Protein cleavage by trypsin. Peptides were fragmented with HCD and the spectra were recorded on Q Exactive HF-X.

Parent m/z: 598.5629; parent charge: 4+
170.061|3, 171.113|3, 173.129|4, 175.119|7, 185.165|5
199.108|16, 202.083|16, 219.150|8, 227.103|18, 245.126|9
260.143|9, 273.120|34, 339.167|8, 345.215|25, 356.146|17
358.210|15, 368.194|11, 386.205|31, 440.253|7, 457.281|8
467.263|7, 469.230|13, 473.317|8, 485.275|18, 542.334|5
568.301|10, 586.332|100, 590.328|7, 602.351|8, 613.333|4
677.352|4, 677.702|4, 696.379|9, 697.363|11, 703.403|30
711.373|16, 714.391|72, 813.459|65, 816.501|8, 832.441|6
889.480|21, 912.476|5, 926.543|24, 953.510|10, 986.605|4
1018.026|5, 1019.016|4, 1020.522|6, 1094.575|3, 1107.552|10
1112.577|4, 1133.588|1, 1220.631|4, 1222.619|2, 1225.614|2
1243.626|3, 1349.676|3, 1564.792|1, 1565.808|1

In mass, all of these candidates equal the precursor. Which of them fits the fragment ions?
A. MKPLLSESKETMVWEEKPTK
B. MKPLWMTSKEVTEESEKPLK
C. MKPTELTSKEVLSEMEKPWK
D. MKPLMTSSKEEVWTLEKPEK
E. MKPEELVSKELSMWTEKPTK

Answer: E

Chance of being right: 99%
Matched peaks:
y3: 345.215
y5: 602.351
y6: 703.403
y7: 889.480
y8: 1020.522
y9: 1107.552
y10: 1220.631
y11: 1349.676
y13: 1564.792
y14^2: 832.441
y16^2: 953.510
y17^2: 1018.026
y18^3: 711.373
b2: 260.143
b12-H2O^2: 677.352
internal-PEE: 356.146
internal-PEEL: 469.230
internal-PEELV: 568.301
y13 M+1: 1565.808